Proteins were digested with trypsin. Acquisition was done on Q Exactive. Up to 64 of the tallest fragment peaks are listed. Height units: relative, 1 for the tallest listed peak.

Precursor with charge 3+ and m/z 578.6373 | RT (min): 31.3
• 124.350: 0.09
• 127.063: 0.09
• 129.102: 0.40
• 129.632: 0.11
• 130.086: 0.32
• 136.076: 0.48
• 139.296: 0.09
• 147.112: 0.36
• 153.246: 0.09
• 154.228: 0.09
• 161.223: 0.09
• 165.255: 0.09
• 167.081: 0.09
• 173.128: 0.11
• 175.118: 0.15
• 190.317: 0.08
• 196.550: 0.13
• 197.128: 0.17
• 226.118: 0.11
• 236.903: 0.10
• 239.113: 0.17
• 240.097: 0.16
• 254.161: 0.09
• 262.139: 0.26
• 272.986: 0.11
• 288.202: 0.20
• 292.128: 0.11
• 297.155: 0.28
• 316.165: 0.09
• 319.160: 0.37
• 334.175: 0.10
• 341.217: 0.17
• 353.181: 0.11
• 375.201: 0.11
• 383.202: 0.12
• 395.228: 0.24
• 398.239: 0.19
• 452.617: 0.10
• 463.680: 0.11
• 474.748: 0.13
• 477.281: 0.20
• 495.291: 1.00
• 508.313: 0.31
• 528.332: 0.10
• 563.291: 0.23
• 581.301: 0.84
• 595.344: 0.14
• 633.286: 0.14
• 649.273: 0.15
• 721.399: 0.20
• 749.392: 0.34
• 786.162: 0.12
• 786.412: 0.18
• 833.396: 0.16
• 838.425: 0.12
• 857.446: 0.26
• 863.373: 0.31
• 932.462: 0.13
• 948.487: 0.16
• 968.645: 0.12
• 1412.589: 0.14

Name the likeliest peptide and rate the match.
* RPEPTPAQAYQPPGPK | 0.99

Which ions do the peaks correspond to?
495.291 -> y_5, 581.301 -> b_5, 136.076 -> immonium Y, 129.102 -> y_1-H2O, 147.112 -> y_1, 749.392 -> b_7, 130.086 -> y_1-NH3, 297.155 -> PAQ internal, 857.446 -> y_8, 563.291 -> b_5-H2O, 721.399 -> a_7, 398.239 -> y_4, 786.412 -> y_7, 948.487 -> b_9, 474.748 -> b_9++, 383.202 -> b_3, 226.118 -> QP internal, 375.201 -> b_7++, 292.128 -> YQ internal, 254.161 -> b_2

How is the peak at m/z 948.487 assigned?
The signal at m/z 948.487 corresponds to b_9, namely the first 9 residues (RPEPTPAQA), charge 1+.

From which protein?
LIM domain containing preferred translocation partner in lipoma (LPP, A0A671UR65), residues 296 to 311.